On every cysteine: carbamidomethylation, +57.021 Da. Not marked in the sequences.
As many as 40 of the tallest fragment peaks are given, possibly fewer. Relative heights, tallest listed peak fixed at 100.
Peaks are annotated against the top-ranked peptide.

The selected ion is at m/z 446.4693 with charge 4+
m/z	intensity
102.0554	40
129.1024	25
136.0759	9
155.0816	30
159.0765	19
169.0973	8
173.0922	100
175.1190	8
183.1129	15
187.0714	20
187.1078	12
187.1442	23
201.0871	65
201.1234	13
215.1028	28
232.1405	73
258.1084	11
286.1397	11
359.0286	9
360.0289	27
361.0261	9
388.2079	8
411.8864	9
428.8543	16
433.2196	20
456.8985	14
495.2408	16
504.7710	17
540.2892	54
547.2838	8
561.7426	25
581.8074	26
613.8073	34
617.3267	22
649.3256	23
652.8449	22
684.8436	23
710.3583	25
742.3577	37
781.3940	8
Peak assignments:
ion	m/z
imm E	102.0554
int(DA-CO)	159.0765
a2	173.0922
y1	175.1190
int(SI-H2O)	183.1129
int(DA)	187.0714
int(VD-CO)	187.1078
b2	201.0871
int(SI)	201.1234
int(VD)	215.1028
y2	232.1405
int(DAA)	258.1084
int(VDA)	286.1397
y12+++	433.2196
y13+++	456.8985
y14+++	495.2408
y9++	504.7710
y10++	540.2892
y5	547.2838
y11-CH4SO++	581.8074
y11++	613.8073
y12-CH4SO++	617.3267
y12++	649.3256
y13-CH4SO++	652.8449
y13++	684.8436
y14-CH4SO++	710.3583
y14++	742.3577
y7	781.3940
Potential peptides: {"AEVDAAM[+15.9949]AARPHSIDGR": "99%"}
Modifications: oxidation on M7
Precursor mass error: +0.1 ppm
Intensity explained: 79%
Taxon: Homo sapiens
Observed mass: 1781.848 Da

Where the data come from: Species of origin: Homo sapiens. Sample conditions: strain: K562; material: nuclear fraction; extract: total protein; method: nanoLC-MS/MS Q Exactive Plus, data-dependent. The method of fragmentation was HCD.